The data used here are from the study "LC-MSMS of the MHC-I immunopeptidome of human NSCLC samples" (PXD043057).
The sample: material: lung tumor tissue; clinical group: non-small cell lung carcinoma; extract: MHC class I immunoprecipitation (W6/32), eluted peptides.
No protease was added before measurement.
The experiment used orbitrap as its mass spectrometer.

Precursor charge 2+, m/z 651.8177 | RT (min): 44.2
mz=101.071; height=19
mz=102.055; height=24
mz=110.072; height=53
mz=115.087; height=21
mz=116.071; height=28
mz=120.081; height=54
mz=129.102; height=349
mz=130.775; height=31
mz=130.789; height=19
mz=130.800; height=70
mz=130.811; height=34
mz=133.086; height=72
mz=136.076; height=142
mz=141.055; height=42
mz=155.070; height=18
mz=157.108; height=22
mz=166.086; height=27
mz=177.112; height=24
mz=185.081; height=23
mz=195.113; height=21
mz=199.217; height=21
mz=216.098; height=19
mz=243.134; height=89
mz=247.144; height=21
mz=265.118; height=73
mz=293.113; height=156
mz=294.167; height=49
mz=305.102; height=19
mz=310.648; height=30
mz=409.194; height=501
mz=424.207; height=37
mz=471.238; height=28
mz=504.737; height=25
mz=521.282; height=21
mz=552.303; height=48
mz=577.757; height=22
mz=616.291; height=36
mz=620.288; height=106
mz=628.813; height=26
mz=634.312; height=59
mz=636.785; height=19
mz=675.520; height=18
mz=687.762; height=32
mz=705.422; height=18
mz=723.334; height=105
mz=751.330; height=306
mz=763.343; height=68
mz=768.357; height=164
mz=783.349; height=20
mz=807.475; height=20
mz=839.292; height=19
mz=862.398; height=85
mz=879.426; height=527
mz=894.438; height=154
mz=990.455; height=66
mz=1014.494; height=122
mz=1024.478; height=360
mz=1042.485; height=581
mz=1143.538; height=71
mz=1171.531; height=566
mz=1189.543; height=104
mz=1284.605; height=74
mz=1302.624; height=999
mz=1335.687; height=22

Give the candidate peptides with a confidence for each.
RHDPNMKYEL, 0.99

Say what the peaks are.
424.207 is y3+, 552.303 is y4+, 894.438 is y7+, 294.167 is b2+, 409.194 is b3+, 620.288 is b5+, 310.648 is b5++, 751.330 is b6+, 879.426 is b7+, 1042.485 is b8+, 1171.531 is b9+, 243.134 is y2-H2O+, 862.398 is b7-NH3+, 1024.478 is b8-H2O+, 577.757 is b9-NH3++, 723.334 is a6+, 1014.494 is a8+, 1143.538 is a9+, 1302.624 is precursor+, 265.118 is internal-YE-CO, 293.113 is internal-YE, 471.238 is internal-PNMK, 763.343 is internal-PNMKYE, 102.055 is Imm-E, 110.072 is Imm-H, 136.076 is Imm-Y

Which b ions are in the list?
b2, b3, b5, b6, b7, b8 and b9.